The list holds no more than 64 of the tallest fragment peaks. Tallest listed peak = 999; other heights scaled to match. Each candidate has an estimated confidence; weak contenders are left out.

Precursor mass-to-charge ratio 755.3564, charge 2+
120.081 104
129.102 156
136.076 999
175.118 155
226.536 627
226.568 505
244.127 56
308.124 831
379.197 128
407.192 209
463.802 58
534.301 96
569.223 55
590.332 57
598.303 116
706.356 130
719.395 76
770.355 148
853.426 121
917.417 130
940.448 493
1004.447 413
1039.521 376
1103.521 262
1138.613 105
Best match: SGYVVSFGDM(+15.99)LYR, very strong
Mods: oxidation on M10
Calculated monoisotopic mass: 1508.6970 Da
Error: +0.8 ppm
Bond coverage: 7 of 12
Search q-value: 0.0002
Residues whose order the peaks leave open: S1-Y3, G8-D9, M10-Y12
Assigned peaks: 175.12 y1, 598.30 y4, 770.36 y6, 917.42 y7, 1004.45 y8, 1103.52 y9, 308.12 b3, 407.19 b4, 534.30 y4-CH4SO, 706.36 y6-CH4SO, 940.45 y8-CH4SO, 1039.52 y9-CH4SO, 379.20 a4, 120.08 imm(F), 136.08 imm(Y)

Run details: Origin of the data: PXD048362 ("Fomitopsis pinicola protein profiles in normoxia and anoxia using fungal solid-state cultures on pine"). The sample analysed here came from Fomitopsis pinicola. Protease for the digest: trypsin. Instrument = Orbitrap Exploris 480.